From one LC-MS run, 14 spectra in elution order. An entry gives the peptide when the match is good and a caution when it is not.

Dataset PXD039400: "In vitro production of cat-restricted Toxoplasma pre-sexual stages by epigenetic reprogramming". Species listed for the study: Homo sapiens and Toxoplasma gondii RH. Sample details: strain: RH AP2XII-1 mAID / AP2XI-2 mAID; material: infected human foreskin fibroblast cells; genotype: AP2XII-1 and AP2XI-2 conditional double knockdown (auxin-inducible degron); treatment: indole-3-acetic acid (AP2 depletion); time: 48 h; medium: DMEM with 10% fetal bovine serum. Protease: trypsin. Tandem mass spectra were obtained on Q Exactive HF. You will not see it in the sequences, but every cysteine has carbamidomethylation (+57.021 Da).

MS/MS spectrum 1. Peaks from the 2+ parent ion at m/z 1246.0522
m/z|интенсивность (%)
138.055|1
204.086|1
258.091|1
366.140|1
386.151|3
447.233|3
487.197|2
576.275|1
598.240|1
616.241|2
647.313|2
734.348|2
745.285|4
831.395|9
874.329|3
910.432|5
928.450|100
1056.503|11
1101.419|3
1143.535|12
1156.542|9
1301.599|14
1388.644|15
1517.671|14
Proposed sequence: QVPCQTEEESGTSQPPSAEGAGSR as its M+2 isotope, probability 85%
Mods: only the fixed ones | Theoretical neutral mass: 2488.0772 Da | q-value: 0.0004 | Source protein: PITH domain-containing protein (TGRH88_030650, A0A7J6K9V5)
Peak identities: 258.09 is internal PC, 386.15 is internal PCQ, 447.23 is y5+, 487.20 is internal PCQT, 576.28 is y6+, 616.24 is internal PCQTE, 647.31 is y7+, 734.35 is y8+, 745.29 is internal PCQTEE, 831.40 is y9+, 910.43 is y10-H2O+, 928.45 is y10+, 1056.50 is y11+, 1143.54 is y12+, 1301.60 is y14+, 1388.64 is y15+, 1517.67 is y16+

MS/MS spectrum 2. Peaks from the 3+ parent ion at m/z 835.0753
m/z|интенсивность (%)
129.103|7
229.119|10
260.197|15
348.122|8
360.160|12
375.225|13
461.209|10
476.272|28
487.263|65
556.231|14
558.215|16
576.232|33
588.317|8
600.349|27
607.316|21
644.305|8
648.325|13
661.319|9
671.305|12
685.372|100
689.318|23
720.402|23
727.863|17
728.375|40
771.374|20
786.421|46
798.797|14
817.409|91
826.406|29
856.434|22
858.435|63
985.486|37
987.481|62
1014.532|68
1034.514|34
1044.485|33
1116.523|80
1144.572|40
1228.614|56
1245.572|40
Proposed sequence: VKEGVIAAM(ox)GGDLEEEEELPQSR as its M+1 isotope, probability 90%
Mods: oxidation on M9 | Theoretical neutral mass: 2501.1955 Da | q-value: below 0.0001 | Source protein: Hsp70-Hsp90 organising protein (BN1205_055940, V4Z8C9)
Peak identities: 487.26 is y4+, 600.35 is y5+, 858.44 is y7+, 987.48 is y8+, 1116.52 is y9+, 1144.57 is b12+, 1245.57 is y10+

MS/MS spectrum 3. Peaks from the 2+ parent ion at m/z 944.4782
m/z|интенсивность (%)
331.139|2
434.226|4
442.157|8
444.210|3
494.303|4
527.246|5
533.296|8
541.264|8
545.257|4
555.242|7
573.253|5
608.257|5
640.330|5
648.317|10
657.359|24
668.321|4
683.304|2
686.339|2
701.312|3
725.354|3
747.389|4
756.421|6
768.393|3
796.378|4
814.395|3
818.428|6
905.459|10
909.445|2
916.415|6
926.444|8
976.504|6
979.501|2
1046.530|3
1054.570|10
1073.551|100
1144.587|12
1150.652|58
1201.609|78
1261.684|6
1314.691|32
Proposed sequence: EDTGGLLGAPASAVDVSEAK as its M+1 isotope, probability 99%
Mods: none | Theoretical neutral mass: 1885.9269 Da | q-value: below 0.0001 | Source protein: SnoRNA binding domain-containing protein (BN1205_103810, B9QJN0)
Peak identities: 434.23 is y4+, 442.16 is b5-H2O+, 533.30 is y5+, 541.26 is internal PASAVD, 545.26 is a6+, 555.24 is b6-H2O+, 573.25 is b6+, 648.32 is y6+, 668.32 is b7-H2O+, 686.34 is b7+, 725.35 is b8-H2O+, 747.39 is y7+, 796.38 is b9-H2O+, 814.40 is b9+, 818.43 is y8+, 905.46 is y9+, 976.50 is y10+, 1073.55 is y11+, 1144.59 is y12+, 1201.61 is y13+, 1314.69 is y14+

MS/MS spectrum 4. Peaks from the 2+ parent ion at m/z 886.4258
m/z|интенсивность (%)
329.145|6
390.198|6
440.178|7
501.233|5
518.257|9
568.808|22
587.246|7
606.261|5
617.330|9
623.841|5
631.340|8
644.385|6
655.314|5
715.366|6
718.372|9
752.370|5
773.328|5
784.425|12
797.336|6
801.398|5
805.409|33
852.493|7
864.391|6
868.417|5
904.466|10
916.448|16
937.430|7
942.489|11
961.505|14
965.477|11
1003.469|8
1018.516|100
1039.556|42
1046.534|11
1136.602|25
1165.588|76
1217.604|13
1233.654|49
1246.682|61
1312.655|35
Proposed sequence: EAEQFFGGVSSLQDAGK as its M+2 isotope, probability 99%
Mods: none | Theoretical neutral mass: 1768.8268 Da | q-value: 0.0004 | Source protein: Nrap protein (BN1205_040570, A0A125YV53)
Peak identities: 329.15 is internal AEQ, 390.20 is y4+, 440.18 is b4-H2O+, 501.23 is y5-NH3+, 518.26 is y5+, 587.25 is b5-H2O+, 631.34 is y6+, 718.37 is y7+, 805.41 is y8+, 904.47 is y9+, 961.51 is y10+, 1018.52 is y11+, 1165.59 is y12+, 1312.66 is y13+

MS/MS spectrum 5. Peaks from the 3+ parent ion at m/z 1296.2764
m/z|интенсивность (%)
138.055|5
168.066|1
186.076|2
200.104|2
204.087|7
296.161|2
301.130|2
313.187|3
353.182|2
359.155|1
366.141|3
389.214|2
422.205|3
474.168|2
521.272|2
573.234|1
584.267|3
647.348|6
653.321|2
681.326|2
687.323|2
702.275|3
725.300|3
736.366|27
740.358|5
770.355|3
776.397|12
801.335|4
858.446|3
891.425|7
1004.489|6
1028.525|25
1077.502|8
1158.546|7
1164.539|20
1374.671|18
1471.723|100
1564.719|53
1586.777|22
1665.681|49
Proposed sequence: QAIGSVDSPCSEVEVCLPKDENPPLCLDESGQISR as its M+1 isotope, probability 90%
Mods: only the fixed ones | Theoretical neutral mass: 3884.7867 Da | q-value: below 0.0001 | Source protein: Micronemal protein 1 (MIC1, O00834)
Peak identities: 200.10 is b2+, 296.16 is b3-NH3+, 313.19 is b3+, 353.18 is b4-NH3+, 359.16 is internal GSVD, 474.17 is internal PCSE, 573.23 is internal PCSEV, 584.27 is internal PKDEN, 647.35 is y6+, 653.32 is b7-H2O+, 681.33 is internal PKDENP, 702.28 is internal PCSEVE, 736.37 is y13++, 740.36 is b8-H2O+, 776.40 is y7+, 891.43 is y8+, 1004.49 is y9+, 1077.50 is b20-H2O++, 1164.54 is y10+, 1374.67 is y12+, 1471.72 is y13+, 1564.72 is y27++

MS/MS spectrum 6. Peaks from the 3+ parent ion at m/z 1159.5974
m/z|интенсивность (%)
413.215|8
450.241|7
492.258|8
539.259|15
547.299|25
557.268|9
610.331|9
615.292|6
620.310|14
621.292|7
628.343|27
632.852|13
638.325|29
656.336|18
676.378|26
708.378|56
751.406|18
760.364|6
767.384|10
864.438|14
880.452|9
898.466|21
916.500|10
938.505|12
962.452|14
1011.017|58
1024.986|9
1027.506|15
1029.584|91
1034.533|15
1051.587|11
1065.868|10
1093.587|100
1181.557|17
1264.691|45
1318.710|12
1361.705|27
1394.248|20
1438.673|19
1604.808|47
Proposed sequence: NAQEFVPGRPFVVYPSSPSPPGAPPPPM(ox)AGALAR as its M+2 isotope, probability 55%
Peak identities: 450.24 is y9++, 547.30 is y11++, 676.38 is y15-CH4SO++, 708.38 is y15++, 1029.58 is y11-CH4SO+, 1093.59 is y11+, 1318.71 is y14+, 1604.81 is b14+

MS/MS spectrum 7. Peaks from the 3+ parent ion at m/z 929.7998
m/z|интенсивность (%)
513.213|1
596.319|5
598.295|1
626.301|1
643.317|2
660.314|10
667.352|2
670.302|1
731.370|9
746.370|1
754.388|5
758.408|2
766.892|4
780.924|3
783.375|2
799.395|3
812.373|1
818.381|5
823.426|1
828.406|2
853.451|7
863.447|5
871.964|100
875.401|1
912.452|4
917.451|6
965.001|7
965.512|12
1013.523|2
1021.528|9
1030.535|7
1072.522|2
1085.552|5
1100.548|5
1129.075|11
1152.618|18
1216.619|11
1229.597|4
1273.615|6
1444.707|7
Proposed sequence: LQCQ(deam)SQLADPLAPSTALFEAEANRR, probability 70% / LQCQSQLADPLAPSTALFEAEANRR as its M+1 isotope, probability 10% / LQ(deam)CQSQLADPLAPSTALFEAEANRR, probability 10%
A deamidated peptide is hard to tell from a heavier isotope of the unmodified one.
Peak identities (top candidate): 513.21 is b4-H2O+, 731.37 is y13++, 766.89 is y14++, 823.43 is y15++, 828.41 is y7-NH3+, 863.45 is y16-NH3++, 871.96 is y16++, 965.00 is y18++, 1021.53 is y19++, 1085.55 is y20++, 1129.08 is y21++, 1273.62 is y23++, 1444.71 is y13-NH3+

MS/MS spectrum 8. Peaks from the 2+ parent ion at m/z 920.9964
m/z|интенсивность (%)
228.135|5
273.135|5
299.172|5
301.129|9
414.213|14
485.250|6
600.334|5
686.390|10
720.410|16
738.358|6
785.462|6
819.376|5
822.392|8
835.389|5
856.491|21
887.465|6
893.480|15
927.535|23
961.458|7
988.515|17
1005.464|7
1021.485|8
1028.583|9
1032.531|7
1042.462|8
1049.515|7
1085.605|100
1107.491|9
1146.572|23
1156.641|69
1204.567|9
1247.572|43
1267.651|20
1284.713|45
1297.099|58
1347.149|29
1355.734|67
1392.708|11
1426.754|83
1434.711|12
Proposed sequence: NWLAAQAGTAAVQNVLGR as its M+1 isotope, probability 99%
Mods: none | Theoretical neutral mass: 1838.9751 Da | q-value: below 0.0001 | Source protein: Golgi apparatus membrane protein TVP23 homolog (BN1205_052360, B9QH99)
Peak identities: 228.14 is internal VQ, 273.14 is a2+, 299.17 is internal AVQ, 301.13 is b2+, 414.21 is b3+, 485.25 is b4+, 686.39 is y6+, 738.36 is b7-NH3+, 785.46 is y7+, 856.49 is y8+, 927.54 is y9+, 1028.58 is y10+, 1085.61 is y11+, 1156.64 is y12+, 1355.73 is y14+

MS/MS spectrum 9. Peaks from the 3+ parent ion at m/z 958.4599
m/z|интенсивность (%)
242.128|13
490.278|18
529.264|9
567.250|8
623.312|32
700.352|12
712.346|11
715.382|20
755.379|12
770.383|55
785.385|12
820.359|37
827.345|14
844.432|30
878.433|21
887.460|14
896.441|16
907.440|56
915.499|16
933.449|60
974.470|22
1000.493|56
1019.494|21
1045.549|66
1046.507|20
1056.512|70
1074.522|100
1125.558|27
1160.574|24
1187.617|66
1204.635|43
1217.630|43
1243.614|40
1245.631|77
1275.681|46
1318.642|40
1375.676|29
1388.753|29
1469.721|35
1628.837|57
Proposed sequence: RYGLPGAEETLMQEFNQHFASGNFK as its M+2 isotope, probability 85%
Mods: none | Theoretical neutral mass: 2870.3446 Da | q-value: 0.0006 | Source protein: Clathrin heavy chain (BN1205_084360, B9PTE8)
Peak identities: 490.28 is b4+, 623.31 is y6+, 715.38 is b7+, 770.38 is y7+, 844.43 is b8+, 907.44 is y8+, 1056.51 is b10-H2O+, 1074.52 is b10+, 1187.62 is b11+, 1318.64 is b12+

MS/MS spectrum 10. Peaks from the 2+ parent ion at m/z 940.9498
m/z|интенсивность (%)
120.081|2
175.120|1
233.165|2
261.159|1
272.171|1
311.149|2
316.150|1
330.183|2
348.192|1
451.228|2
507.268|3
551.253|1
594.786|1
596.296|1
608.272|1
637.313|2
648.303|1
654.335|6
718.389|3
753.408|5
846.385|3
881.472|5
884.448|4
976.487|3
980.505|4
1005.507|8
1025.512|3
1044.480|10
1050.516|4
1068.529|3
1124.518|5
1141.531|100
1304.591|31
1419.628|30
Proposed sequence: FLSLDYPCMVFFQGR as its M+1 isotope, probability 99%
Mods: only the fixed ones | Theoretical neutral mass: 1878.8797 Da | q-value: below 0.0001 | Source protein: RNA recognition motif-containing protein (BN1205_109120, A0A0F7V318)
Peak identities: 120.08 is F immonium, 175.12 is y1+, 233.17 is a2+, 261.16 is b2+, 316.15 is internal SLD, 330.18 is b3-H2O+, 348.19 is b3+, 507.27 is y4+, 637.31 is y5-NH3+, 654.34 is y5+, 753.41 is y6+, 884.45 is y7+, 1044.48 is y8+, 1124.52 is y9-NH3+, 1141.53 is y9+, 1304.59 is y10+, 1419.63 is y11+

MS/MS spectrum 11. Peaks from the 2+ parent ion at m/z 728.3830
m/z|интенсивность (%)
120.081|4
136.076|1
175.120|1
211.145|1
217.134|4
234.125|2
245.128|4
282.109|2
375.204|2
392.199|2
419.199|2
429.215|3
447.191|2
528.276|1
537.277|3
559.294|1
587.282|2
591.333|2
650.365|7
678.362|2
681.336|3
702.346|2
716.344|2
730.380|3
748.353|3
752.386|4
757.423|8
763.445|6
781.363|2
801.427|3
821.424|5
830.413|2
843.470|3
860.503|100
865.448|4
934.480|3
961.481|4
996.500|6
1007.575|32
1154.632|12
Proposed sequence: DSPFFPLLTNFR as its M+2 isotope, probability 99%
Mods: none | Theoretical neutral mass: 1452.7402 Da | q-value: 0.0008 | Source protein: Nop14-like family protein (BN1205_097160, B6K901)
Peak identities: 120.08 is F immonium, 175.12 is y1+, 211.15 is internal PL, 217.13 is internal PF-CO, 245.13 is internal PF, 282.11 is b3-H2O+, 392.20 is internal PFF, 419.20 is y3-NH3+, 447.19 is b4+, 537.28 is y4+, 650.37 is y5+, 763.45 is y6+, 843.47 is y7-NH3+, 860.50 is y7+, 1007.58 is y8+, 1154.63 is y9+

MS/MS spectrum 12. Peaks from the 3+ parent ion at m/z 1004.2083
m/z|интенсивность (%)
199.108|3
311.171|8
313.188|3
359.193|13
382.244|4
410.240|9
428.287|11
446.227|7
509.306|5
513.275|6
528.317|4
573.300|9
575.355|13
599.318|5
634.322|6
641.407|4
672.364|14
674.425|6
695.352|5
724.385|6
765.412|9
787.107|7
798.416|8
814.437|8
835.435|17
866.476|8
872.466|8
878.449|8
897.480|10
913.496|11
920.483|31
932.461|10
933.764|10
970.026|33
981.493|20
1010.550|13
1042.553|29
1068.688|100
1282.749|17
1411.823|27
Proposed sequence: VPNVVYLQEPLKECVAVLQAALQSPTAA as its M+2 isotope, probability 30% / VPNVVYLQEPLKECVAVLQ(deam)AALQSPTAA as its M+1 isotope, probability 30% / VPNVVYLQEPLKECVAVLQAALQ(deam)SPTAA as its M+1 isotope, probability 30%
A deamidated peptide is hard to tell from a heavier isotope of the unmodified one.
Source protein: Putative transmembrane protein (BN1205_086190, B9QPC3)
Peak identities (top candidate): 311.17 is b3+, 313.19 is internal NVV, 359.19 is y4+, 382.24 is a4+, 410.24 is b4+, 446.23 is y5+, 509.31 is b5+, 573.30 is internal PNVVY, 672.36 is b6+, 835.44 is b14++, 913.50 is b8+, 920.48 is b16++, 970.03 is b17++, 1042.55 is b9+

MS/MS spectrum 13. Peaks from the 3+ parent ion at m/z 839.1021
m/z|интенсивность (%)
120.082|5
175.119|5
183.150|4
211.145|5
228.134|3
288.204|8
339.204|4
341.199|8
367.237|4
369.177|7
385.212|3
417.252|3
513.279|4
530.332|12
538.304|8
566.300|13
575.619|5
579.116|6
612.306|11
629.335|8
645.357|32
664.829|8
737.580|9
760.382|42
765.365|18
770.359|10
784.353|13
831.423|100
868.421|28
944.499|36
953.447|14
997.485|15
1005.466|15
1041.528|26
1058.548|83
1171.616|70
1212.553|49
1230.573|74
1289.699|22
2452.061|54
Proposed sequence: QPLPFSESAGSEILNLADDIEIR as its M+1 isotope, probability 99%
Mods: none | Theoretical neutral mass: 2513.2649 Da | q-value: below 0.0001
Peak identities: 120.08 is F immonium, 175.12 is y1+, 183.15 is internal PL-CO, 211.15 is internal PL, 228.13 is internal LN, 288.20 is y2+, 339.20 is b3+, 417.25 is y3+, 530.33 is y4+, 566.30 is b5-NH3+, 645.36 is y5+, 760.38 is y6+, 831.42 is y7+, 868.42 is b8-H2O+, 944.50 is y8+, 1041.53 is y9-NH3+, 1058.55 is y9+, 1212.55 is b12-H2O+, 1230.57 is b12+

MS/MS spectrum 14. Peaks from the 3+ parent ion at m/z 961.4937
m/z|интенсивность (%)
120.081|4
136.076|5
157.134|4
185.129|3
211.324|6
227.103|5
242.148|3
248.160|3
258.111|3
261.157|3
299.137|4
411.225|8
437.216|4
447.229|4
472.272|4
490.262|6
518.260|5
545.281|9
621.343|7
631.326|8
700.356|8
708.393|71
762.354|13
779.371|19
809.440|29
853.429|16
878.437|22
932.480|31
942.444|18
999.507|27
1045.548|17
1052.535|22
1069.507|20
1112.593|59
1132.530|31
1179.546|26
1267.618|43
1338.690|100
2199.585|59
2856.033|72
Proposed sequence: ALFDALSQTYGYLTPELW(kyn)TPTVYTK, probability 40%
Peak identities: 120.08 is F immonium, 136.08 is Y immonium, 157.13 is a2+, 185.13 is b2+, 227.10 is internal PE, 248.16 is y2+, 261.16 is internal LF, 411.23 is y3+, 447.23 is b4+, 490.26 is a5+, 518.26 is b5+, 700.36 is b7-H2O+, 708.39 is y6+, 809.44 is y7+, 878.44 is y15-NH3++, 999.51 is y8+, 1112.59 is y9+, 1267.62 is y22-NH3++, 1338.69 is y11+